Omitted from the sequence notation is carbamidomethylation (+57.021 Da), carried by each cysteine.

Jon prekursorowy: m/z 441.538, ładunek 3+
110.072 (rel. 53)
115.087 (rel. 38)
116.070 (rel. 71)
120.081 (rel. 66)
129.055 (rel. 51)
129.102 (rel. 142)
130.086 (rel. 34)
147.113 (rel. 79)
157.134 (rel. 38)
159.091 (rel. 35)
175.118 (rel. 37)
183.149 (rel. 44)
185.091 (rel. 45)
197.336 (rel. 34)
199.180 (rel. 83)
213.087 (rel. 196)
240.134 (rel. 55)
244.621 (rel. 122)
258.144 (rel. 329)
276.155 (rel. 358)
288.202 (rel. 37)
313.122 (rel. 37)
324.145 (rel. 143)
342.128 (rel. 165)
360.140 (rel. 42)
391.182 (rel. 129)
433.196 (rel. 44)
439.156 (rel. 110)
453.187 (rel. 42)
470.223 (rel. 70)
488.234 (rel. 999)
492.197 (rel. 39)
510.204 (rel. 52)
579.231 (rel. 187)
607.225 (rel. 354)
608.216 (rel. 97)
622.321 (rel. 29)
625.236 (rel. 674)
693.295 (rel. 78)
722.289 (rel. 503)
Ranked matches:
#1 WHEGDPLPDEK | 98%
PTMs: none; Chemical formula: C59H83N15O20; Calculated monoisotopic mass: 1321.5939 Da; Matched intensity: 82%; Taxon: Sordaria macrospora; Residues whose order the peaks leave open: W1-H2
Peaks accounted for: y1 (147.113); y2 (276.155); y3 (391.182); y4 (488.234); y4^2 (244.621); b2 (324.145); b3 (453.187); b4 (510.204); b5 (625.236); b5^2 (313.122); b6 (722.289); y1-H2O (129.102); y1-NH3 (130.086); y2-H2O (258.144); y4-H2O (470.223); b4-H2O (492.197); b5-H2O (607.225); int. DP-CO (185.091); int. DP (213.087); int. PDE (342.128); int. HEGD (439.156); immonium H (110.072); immonium W (159.091)

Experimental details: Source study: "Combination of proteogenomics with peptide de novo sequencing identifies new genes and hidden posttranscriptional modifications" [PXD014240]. Sample source (organism): Sordaria macrospora. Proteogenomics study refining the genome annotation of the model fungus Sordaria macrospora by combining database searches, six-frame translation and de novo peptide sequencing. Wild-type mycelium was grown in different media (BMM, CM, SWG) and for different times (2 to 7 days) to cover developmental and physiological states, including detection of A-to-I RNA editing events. The sample: strain: R19027 (wild type); genotype: wild type; genome: PRJNA391581; material: mycelium; time: 7 days; medium: BMM liquid medium; method: trypsin digestion, pH 8. The peptides come from proteins digested with trypsin.